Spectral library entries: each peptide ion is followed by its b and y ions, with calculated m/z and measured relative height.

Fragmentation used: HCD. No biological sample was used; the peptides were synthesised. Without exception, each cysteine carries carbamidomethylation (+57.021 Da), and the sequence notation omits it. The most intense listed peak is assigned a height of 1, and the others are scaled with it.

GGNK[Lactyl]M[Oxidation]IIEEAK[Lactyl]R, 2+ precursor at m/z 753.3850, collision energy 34
1277.6770   0.027 = y9
1077.5609   0.318 = y8
930.5255   0.838 = y7
817.4414   1.000 = y6
802.4128   0.015 = b7
704.3574   0.744 = y5
689.3287   0.062 = b6
639.3421   0.045 = y9^2
576.2446   0.106 = b5
575.3148   0.292 = y4
446.2722   0.234 = y3
429.2092   0.245 = b4
375.2350   0.085 = y2
229.0931   0.086 = b3
175.1190   0.281 = y1
115.0502   0.020 = b2

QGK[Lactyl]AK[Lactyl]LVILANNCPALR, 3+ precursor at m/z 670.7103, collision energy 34
982.5931   0.260 = b8
869.5091   0.935 = b7
770.4407   1.000 = b6
657.3566   0.630 = b5
491.8002   0.147 = b8^2
457.2405   0.371 = b4
456.2929   0.926 = y4
435.2582   0.216 = b7^2
386.2034   0.227 = b3
385.7240   0.292 = b6^2
359.2401   0.057 = y3
329.1819   0.976 = b5^2
288.2030   0.096 = y2
186.0873   0.109 = b2
175.1190   0.915 = y1

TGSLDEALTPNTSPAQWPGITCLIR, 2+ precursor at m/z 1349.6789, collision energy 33
1810.9269   1.000 = y16
1599.8312   0.093 = y14
1498.7834   0.119 = y13
1411.7515   0.423 = y12
1243.6616   0.123 = y10
1115.6030   0.364 = y9
929.5237   0.824 = y8
888.4309   0.125 = b9
674.2991   0.100 = b7
662.3654   0.132 = y5
561.3177   0.106 = y4
288.2030   0.141 = y2
175.1190   0.179 = y1
159.0764   0.082 = b2

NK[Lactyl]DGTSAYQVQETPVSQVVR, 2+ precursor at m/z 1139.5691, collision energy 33
1963.9719   0.073 = y18
1848.9451   0.103 = y17
1690.8759   0.252 = y15
1603.8439   0.239 = y14
1532.8068   0.501 = y13
1369.7434   0.471 = y12
1241.6848   0.589 = y11
1142.6165   0.780 = y10
1136.5219   0.060 = b10
1037.4534   0.071 = b9
1014.5579   0.390 = y9
909.3948   0.066 = b8
885.5153   0.567 = y8
784.4676   1.000 = y7
746.3315   0.101 = b7
675.2944   0.049 = b6
588.3464   0.265 = y5
588.2624   0.096 = b5
501.3144   0.077 = y4
430.1932   0.183 = b3
373.2558   0.078 = y3
315.1663   0.543 = b2
274.1874   0.100 = y2
175.1190   0.316 = y1